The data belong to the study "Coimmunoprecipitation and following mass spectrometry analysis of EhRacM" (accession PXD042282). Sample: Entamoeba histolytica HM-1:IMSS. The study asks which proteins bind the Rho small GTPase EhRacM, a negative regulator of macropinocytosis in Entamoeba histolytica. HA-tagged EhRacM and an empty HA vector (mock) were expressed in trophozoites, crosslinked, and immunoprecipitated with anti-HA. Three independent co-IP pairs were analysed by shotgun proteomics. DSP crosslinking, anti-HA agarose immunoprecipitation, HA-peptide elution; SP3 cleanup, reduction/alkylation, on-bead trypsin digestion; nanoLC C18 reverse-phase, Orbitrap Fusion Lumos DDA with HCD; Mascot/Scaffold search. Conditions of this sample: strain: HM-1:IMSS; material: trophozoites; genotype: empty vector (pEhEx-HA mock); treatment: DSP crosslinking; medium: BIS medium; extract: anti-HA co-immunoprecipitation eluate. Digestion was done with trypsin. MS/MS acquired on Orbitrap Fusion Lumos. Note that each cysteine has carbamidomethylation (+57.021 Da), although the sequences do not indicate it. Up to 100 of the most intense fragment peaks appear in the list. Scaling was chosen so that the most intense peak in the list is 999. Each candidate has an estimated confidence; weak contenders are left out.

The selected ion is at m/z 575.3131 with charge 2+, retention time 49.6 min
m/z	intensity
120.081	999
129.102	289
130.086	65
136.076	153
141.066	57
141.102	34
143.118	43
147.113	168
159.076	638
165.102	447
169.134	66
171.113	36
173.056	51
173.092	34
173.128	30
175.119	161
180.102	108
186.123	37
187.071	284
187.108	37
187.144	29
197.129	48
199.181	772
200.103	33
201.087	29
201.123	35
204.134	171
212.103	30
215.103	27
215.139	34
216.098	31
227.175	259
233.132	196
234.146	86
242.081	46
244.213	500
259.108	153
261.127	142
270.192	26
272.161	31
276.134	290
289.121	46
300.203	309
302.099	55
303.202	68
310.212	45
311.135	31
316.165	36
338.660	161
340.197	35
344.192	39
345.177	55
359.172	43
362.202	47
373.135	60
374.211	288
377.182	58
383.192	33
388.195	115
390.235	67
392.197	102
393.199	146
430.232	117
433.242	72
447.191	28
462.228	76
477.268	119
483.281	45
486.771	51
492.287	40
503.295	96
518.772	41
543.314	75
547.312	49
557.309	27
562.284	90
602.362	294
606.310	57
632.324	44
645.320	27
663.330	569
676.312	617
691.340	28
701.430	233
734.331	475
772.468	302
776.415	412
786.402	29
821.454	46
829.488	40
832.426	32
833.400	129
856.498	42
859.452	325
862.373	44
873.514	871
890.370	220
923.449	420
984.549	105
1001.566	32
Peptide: LIM(ox)IGESSVGK
How sure: 80%
Close rivals: ILM(ox)IGESSVGK (15%)
These differ only by I and L, which have the same mass.
Precursor neutral mass: 1148.612 Da
Assigned peaks for the first candidate:
129.10,y1-H2O
130.09,y1-NH3
147.11,y1
186.12,y2-H2O
187.11,y2-NH3
199.18,a2
204.13,y2
227.18,b2
303.20,y3
310.21,b3-CH4SO
374.21,b3
390.24,y4
430.23,y9-CH4SO++
447.19,int M(ox)IGE
462.23,y9++
477.27,y5
486.77,y10-CH4SO++
518.77,y10++
543.31,p-CH4SO++
606.31,y6
645.32,y7-H2O
663.33,y7
776.42,y8
859.45,y9-CH4SO
923.45,y9
Probably mixed in: FQTAVVNTIR (2+), giving y1 175.12, b2 276.13, b3 377.18, y4 503.30, y5 602.36, y6 701.43, y7 772.47, y8 873.51